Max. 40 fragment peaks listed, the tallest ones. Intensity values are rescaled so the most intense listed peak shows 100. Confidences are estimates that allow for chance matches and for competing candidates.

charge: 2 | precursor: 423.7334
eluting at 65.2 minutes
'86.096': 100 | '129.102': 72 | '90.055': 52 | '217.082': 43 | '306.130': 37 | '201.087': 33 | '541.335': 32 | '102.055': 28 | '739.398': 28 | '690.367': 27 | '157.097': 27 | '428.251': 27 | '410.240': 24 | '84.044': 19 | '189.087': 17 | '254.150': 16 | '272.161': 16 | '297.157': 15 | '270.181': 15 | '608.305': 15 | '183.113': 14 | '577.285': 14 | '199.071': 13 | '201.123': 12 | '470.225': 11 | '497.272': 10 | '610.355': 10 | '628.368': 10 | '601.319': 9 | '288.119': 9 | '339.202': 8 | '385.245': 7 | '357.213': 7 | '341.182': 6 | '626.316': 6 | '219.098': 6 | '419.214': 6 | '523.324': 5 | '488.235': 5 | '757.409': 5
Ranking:
  GVISAISEA (99%)
PTMs: none
Calculated monoisotopic mass: 845.4494 Da
Precursor mass error: +3.3 ppm
From protein: Calpain small subunit 1 (CAPNS1, P04632)
Location: 64-72
Species: Homo sapiens
Measured neutral mass: 845.452 Da
Ion assignments: 84.044 is immonium E-H2O, 86.096 is immonium L/I, 90.055 is y1, 102.055 is immonium E, 129.102 is a2, 157.097 is b2, 183.113 is internal IS-H2O, 189.087 is internal SE-CO, 199.071 is internal SE-H2O, 201.087 is y2-H2O, 201.123 is internal IS, 217.082 is internal SE, 219.098 is y2, 254.150 is internal ISA-H2O, 270.181 is b3, 272.161 is internal ISA, 288.119 is y3-H2O, 306.130 is y3, 339.202 is b4-H2O, 357.213 is b4, 385.245 is internal ISAI, 410.240 is b5-H2O, 419.214 is y4, 428.251 is b5, 523.324 is b6-H2O, 541.335 is b6, 577.285 is y6, 610.355 is b7-H2O, 628.368 is b7, 690.367 is y7, 739.398 is b8-H2O, 757.409 is b8

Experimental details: Sample source (organism): Homo sapiens. Sample details: run type: fraction series; strain: SK-N-MC expressing HLA-A*02:01; material: cells; health: Ewing sarcoma; treatment: untreated; extract: HLA class I peptides (bb7.2 immunoprecipitation); fraction: 9. Measurement was carried out with no protease digestion. Data were collected on Orbitrap Fusion.